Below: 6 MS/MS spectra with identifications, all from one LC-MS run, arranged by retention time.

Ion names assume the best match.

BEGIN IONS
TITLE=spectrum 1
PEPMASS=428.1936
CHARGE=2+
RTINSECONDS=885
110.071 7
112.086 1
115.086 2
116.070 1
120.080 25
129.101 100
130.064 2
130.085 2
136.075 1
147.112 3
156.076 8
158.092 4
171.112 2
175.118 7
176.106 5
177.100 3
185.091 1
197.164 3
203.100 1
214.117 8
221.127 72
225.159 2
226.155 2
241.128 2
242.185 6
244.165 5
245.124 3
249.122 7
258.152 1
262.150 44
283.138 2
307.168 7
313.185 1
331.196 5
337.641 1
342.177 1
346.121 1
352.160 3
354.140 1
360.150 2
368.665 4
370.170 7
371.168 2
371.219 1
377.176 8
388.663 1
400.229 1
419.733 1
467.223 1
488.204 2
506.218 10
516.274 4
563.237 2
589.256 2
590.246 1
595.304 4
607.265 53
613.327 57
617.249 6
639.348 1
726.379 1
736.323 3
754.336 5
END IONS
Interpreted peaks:
y1 175.12
y2 262.15
y3 377.18
y4 506.22
y5 607.27
y6 754.34
b2 249.12
y1-NH3 158.09
y2-NH3 245.12
y3-NH3 360.15
y4-H2O 488.20
y5-H2O 589.26
y6-H2O 736.32
y6-H2O 2+ 368.67
a2 221.13
internal TED 346.12
immonium R-NH3 112.09
immonium F 120.08
Proposed peptide: TFTEDSR - 99%
Calculated monoisotopic mass: 854.3770 Da
Intensity explained: 47%
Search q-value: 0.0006
Precursor neutral mass: 854.373 Da

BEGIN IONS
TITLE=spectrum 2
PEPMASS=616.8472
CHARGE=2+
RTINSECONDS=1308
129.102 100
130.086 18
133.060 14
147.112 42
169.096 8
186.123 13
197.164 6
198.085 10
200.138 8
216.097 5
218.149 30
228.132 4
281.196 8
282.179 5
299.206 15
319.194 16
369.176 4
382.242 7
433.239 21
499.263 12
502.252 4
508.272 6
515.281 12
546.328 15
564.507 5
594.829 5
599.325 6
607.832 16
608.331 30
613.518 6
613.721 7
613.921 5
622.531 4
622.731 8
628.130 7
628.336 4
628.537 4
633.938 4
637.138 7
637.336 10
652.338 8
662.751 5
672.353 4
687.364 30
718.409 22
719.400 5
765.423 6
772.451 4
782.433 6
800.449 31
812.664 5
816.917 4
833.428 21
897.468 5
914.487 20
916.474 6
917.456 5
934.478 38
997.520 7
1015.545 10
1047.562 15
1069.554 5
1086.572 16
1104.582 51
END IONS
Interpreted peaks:
y1 147.11
y2 218.15
y3 319.19
y4 433.24
y5 546.33
y7 718.41
y8 833.43
y9 934.48
y10 1047.56
y11 1104.58
b2 186.12
b3 299.21
b5 515.28
b7 687.36
b8 800.45
b9 914.49
b10 1015.55
b10 2+ 508.27
b11 1086.57
y1-H2O 129.10
y1-NH3 130.09
y2-H2O 200.14
y9-H2O 916.47
y9-NH3 917.46
b2-NH3 169.10
b3-H2O 281.20
b3-NH3 282.18
b4-H2O 382.24
b8-H2O 782.43
b9-NH3 897.47
b10-H2O 997.52
b10-H2O 2+ 499.26
b11-NH3 1069.55
a8 772.45
parent-H2O 2+ 607.83
parent-NH3 2+ 608.33
internal NT-H2O 198.09
internal NT 216.10
internal LN 228.13
Proposed peptide: KGLTDTALNTAK - 90%
Calculated monoisotopic mass: 1231.6772 Da
Intensity explained: 82%
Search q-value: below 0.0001
Precursor neutral mass: 1231.680 Da

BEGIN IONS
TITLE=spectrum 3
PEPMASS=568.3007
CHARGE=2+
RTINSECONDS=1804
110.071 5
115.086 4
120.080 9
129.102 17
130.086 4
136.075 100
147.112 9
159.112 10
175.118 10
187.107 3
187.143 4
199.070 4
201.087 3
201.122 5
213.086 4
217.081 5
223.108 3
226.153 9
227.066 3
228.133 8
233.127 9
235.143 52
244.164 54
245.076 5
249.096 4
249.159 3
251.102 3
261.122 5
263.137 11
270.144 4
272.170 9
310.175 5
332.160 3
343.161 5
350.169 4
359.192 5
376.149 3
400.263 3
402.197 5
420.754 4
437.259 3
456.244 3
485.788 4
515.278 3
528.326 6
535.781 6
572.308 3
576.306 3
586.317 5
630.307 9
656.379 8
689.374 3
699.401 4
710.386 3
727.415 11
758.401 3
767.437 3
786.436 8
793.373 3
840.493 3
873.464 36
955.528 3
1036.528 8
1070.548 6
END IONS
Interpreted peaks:
y1 147.11
y2 244.16
y3 359.19
y5 586.32
y6 699.40
y7 786.44
y8 873.46
y9 1036.53
b2 263.14
b3 350.17
y1-H2O 129.10
y1-NH3 130.09
y2-H2O 226.15
b3-H2O 332.16
a2 235.14
internal SL 201.12
internal DP 213.09
internal YS-CO 223.11
internal LN 228.13
internal YS 251.10
internal NLD 343.16
internal SSLN 402.20
internal LNLD 456.24
immonium Y 136.08
Proposed peptide: VYSSLNLDPK - 99%
Calculated monoisotopic mass: 1134.5921 Da
Intensity explained: 65%
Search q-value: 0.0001
Precursor neutral mass: 1134.587 Da

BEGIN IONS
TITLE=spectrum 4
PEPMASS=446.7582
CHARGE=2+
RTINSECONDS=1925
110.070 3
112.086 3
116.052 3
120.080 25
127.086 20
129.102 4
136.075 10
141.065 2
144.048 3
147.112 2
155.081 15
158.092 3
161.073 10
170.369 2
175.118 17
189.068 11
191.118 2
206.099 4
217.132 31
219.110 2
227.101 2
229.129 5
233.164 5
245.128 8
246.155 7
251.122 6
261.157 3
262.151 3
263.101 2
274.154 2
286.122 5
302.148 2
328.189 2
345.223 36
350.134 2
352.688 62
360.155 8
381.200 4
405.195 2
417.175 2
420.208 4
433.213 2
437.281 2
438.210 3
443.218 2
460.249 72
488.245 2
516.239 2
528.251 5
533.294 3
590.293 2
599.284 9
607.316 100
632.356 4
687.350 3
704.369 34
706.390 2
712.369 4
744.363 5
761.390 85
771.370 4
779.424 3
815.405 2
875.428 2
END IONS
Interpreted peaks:
y1 147.11
y4 420.21
y5 533.29
y6 632.36
y7 779.42
b2 261.16
y1-H2O 129.10
a2 233.16
immonium F 120.08
Proposed peptide: IFVIDASK - 90%
Calculated monoisotopic mass: 891.5066 Da
Intensity explained: 7%
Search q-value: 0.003
Precursor neutral mass: 891.502 Da
Probably co-isolated: MGPFDVAR (2+), giving y1 175.12, b2 189.07, y2 246.16, b3 286.12, y3 345.22, y4 460.25, y5 607.32, y6 704.37, y7 761.39

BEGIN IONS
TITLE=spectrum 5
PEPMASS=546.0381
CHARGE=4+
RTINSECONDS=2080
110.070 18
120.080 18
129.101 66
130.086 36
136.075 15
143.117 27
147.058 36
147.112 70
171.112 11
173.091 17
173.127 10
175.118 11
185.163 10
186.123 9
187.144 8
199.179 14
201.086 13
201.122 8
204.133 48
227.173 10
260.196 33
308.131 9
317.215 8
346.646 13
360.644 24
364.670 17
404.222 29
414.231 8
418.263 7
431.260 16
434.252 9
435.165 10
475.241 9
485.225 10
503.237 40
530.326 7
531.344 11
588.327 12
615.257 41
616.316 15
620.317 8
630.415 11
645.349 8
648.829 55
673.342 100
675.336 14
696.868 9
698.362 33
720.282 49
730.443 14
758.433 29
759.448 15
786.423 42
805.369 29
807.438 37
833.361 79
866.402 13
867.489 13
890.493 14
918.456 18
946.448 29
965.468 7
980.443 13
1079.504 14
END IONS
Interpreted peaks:
y1 147.11
y2 204.13
y3 317.22
y4 431.26
y5 530.33
y7 730.44
y8 867.49
y8 2+ 434.25
y11 2+ 620.32
y12 2+ 648.83
y13 2+ 698.36
b4 503.24
b5 616.32
b6 673.34
b7 786.42
y1-H2O 129.10
y1-NH3 130.09
y2-H2O 186.12
y4-NH3 414.23
b4-H2O 485.23
a1 147.06
a4 475.24
a5 588.33
a6 645.35
a7 758.43
internal IG-CO 143.12
internal IG 171.11
internal AT 173.09
internal SL-CO 173.13
internal SL 201.12
immonium H 110.07
Proposed peptide: C[+71.0371]RATIGIVGNEEHSLVNIGK - 90%
Precursor neutral mass: 2180.123 Da

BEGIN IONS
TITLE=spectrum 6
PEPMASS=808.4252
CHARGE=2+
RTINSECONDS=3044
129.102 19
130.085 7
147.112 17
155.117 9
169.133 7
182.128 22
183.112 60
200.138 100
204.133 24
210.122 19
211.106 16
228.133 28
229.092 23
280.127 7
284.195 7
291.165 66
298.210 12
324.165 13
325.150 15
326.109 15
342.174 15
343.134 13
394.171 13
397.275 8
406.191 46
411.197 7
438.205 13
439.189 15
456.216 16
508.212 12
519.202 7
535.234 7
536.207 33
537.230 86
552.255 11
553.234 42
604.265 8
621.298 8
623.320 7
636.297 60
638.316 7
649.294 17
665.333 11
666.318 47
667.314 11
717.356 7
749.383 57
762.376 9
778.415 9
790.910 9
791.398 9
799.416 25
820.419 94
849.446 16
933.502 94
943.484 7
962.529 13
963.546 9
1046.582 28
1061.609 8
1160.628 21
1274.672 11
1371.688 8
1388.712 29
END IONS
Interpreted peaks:
y1 147.11
y2 204.13
y3 291.17
y4 406.19
y5 537.23
y6 636.30
y7 749.38
y8 820.42
y9 933.50
y10 1046.58
y11 1160.63
y12 1274.67
y13 1388.71
b2 228.13
b3 342.17
b4 456.22
y1-H2O 129.10
y1-NH3 130.09
y13-NH3 1371.69
b2-H2O 210.12
b2-NH3 211.11
b3-H2O 324.17
b3-NH3 325.15
b4-H2O 438.21
b4-NH3 439.19
b5-NH3 553.23
b6-H2O 665.33
b6-NH3 666.32
b7-H2O 778.42
b8-H2O 849.45
b9-H2O 962.53
b10-H2O 1061.61
a2 200.14
parent-H2O 2+ 799.42
internal NN 229.09
internal ALV 284.20
internal LLA 298.21
internal NNN 343.13
Proposed peptide: QVNNNLLALVMDSGK - 99%
Calculated monoisotopic mass: 1614.8399 Da
Intensity explained: 78%
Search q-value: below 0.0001
Precursor neutral mass: 1614.836 Da

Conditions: Proteolysis: trypsin. MS/MS on Orbitrap Exploris 480, fragmentation by HCD.